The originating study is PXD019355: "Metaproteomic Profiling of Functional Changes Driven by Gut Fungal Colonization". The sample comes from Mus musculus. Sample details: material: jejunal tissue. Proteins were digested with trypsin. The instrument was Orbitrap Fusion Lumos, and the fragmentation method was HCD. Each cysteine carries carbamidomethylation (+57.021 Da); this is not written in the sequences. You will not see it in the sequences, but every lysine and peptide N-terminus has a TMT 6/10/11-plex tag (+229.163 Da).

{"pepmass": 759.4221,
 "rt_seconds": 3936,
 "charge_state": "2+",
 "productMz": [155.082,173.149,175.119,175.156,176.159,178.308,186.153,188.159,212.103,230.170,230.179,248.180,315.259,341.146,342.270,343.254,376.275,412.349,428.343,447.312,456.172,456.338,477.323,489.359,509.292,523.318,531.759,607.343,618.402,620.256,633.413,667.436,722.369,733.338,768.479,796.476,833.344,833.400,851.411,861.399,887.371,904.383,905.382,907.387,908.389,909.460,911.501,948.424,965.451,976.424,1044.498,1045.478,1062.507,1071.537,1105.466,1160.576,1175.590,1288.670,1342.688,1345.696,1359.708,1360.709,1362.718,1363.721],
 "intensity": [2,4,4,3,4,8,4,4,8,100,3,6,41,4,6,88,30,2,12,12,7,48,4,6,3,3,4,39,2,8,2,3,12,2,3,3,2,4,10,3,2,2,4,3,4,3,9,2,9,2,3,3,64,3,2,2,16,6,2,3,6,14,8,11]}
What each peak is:
y1	376.275
y2	447.312
y3	607.343
y4	722.369
y5	851.411
y6	965.451
y7	1062.507
y7 2+	531.759
y8	1175.590
b1	343.254
b2	456.338
b4	667.436
b5	796.476
b6	911.501
b7	1071.537
y5-H2O	833.400
y6-NH3	948.424
y7-H2O	1044.498
y7-NH3	1045.478
a1	315.259
a2	428.343
a5	768.479
PN internal	212.103
PNE internal	341.146
PNED internal	456.172
tag ion	230.170
Likeliest peptide: LLPNEDCAK
Chance of being right: 99%
Monoisotopic mass: 1516.8325 Da
Precursor mass error: -1.9 ppm
Matched intensity: 77%
Backbone bonds with an ion: 8 of 8
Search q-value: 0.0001